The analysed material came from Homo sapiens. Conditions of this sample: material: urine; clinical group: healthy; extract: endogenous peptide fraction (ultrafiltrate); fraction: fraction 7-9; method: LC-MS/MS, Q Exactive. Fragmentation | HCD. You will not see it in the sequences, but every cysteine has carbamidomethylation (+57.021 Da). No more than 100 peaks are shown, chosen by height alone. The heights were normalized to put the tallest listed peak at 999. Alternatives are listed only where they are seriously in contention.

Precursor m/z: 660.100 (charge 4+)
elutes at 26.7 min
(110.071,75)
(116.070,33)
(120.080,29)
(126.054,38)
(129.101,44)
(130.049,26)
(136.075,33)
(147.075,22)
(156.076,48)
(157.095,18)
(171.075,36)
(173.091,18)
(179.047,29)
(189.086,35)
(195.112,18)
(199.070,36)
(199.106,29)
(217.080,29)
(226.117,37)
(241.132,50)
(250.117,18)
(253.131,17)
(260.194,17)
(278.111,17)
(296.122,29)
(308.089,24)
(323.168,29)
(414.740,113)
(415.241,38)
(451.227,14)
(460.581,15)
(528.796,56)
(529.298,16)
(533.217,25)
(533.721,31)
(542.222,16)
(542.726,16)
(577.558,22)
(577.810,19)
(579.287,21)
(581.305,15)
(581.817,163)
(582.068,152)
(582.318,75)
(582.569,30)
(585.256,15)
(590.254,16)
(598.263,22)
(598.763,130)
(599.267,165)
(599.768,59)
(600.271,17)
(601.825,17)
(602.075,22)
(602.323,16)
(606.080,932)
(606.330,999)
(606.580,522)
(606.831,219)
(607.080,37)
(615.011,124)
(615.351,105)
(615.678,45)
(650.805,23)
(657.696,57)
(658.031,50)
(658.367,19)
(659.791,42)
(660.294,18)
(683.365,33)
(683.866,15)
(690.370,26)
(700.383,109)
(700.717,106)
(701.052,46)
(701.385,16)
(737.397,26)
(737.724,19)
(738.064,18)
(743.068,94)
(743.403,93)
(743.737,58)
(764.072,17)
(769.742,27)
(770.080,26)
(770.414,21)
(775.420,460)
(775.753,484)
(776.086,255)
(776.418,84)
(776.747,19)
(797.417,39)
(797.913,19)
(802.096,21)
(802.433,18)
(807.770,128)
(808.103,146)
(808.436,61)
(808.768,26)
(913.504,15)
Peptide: ESPPQQQPPRLPPEVEAGQRLRAG 0.90
Monoisotopic mass: 2636.3783 Da
Intensity explained: 78%
Bonds covered: 10 of 23
Species: Homo sapiens
Measured neutral mass: 2636.371 Da
Peak labels: 147.075 [y2+], 189.086 [a2+], 199.070 [b2-H2O+], 217.080 [b2+], 296.122 [b3-H2O+], 323.168 [internal-PPQ], 414.740 [y8++], 415.241 [y8++ M+1], 451.227 [internal-PPQQ], 460.581 [y13+++], 528.796 [y10++], 529.298 [y10++ M+1], 579.287 [internal-PPQQQ], 581.817 [y21++++], 582.068 [y21++++ M+1], 582.318 [y21++++ M+2], 582.569 [y21++++ M+3], 606.080 [y22++++], 606.330 [y22++++ M+1], 606.580 [y22++++ M+2], 606.831 [y22++++ M+3], 615.011 [y17+++], 615.351 [y17+++ M+1], 657.696 [y18+++], 658.031 [y18+++ M+1], 658.367 [y18+++ M+2], 690.370 [y13++], 700.383 [y19+++], 700.717 [y19+++ M+1], 701.052 [y19+++ M+2], 701.385 [y19+++ M+3], 743.068 [y20+++], 743.403 [y20+++ M+1], 743.737 [y20+++ M+2], 775.420 [y21+++], 775.753 [y21+++ M+1], 776.086 [y21+++ M+2], 776.418 [y21+++ M+3], 807.770 [y22+++], 808.103 [y22+++ M+1], 808.436 [y22+++ M+2], 808.768 [y22+++ M+3], 913.504 [y17-NH3++]